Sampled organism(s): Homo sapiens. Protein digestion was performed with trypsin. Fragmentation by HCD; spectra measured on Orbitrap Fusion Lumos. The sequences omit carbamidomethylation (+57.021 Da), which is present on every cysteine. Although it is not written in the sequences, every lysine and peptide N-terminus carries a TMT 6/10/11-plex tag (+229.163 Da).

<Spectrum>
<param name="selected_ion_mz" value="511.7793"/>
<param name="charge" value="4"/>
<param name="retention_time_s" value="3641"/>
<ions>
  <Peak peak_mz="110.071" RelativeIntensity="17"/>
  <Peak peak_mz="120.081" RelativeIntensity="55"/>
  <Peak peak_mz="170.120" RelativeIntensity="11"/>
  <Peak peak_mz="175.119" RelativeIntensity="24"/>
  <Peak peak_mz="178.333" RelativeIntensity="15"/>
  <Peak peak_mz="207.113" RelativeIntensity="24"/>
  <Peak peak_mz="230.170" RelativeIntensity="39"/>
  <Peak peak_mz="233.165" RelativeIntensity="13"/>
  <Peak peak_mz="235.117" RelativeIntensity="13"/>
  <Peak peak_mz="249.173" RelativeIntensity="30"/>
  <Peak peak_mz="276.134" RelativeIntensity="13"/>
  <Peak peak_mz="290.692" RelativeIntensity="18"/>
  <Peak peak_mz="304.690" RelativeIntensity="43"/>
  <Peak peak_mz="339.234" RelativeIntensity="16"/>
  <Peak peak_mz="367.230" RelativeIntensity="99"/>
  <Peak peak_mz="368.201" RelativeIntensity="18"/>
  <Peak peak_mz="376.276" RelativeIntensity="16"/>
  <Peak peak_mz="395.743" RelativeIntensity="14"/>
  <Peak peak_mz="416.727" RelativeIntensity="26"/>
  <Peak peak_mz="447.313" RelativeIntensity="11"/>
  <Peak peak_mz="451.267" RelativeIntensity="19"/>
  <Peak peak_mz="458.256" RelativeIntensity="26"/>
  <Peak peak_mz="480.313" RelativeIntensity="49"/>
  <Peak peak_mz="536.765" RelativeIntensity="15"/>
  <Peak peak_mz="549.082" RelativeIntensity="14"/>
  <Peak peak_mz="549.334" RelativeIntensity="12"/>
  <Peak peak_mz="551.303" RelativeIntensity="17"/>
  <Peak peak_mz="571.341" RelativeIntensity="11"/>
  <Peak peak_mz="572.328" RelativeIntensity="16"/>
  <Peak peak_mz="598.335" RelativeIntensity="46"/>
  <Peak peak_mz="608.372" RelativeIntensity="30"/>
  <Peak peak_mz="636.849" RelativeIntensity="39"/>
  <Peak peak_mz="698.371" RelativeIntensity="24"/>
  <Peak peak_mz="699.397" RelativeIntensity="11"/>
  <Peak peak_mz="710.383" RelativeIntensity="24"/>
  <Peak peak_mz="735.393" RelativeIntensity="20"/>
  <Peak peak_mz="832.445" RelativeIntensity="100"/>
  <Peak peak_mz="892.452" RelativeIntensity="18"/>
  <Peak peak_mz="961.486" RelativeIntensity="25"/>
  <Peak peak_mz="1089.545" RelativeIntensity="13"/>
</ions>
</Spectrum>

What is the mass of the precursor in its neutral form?
Evaluating 4 × (m/z − 1.00728) gives 2043.088 Da.

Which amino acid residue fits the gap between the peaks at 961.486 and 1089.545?
The residue matching the gap of 128.059 is glutamine (Q), residue mass 128.059.

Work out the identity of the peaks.
175.119 [y1 +R], 451.267 [y3 +YL], 598.335 [y4 +F], 735.393 [y5 +H], 368.201 [y5++], 832.445 [y6 +P], 416.727 [y6++], 961.486 [y7 +E], 1089.545 [y8 +Q], 367.230 [b1 +H], 480.313 [b2 +L], 608.372 [b3 +Q], 304.690 [b3++], 536.765 [y8-NH3++], 395.743 [b5-H2O++], 339.234 [a1], 235.117 [internal PH], 276.134 [internal FQ], 110.071 [imm(H)], 120.081 [imm(F)], 230.170 [intact tag]

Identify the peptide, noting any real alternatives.
HLQLSFQEPHFYLR (0.99)

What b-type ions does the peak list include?
b1, b2 and b3.

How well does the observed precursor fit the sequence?
Expected m/z 511.7796; deviation -0.6 ppm.

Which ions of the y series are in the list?
y1, y3, y4, y5, y6, y7 and y8.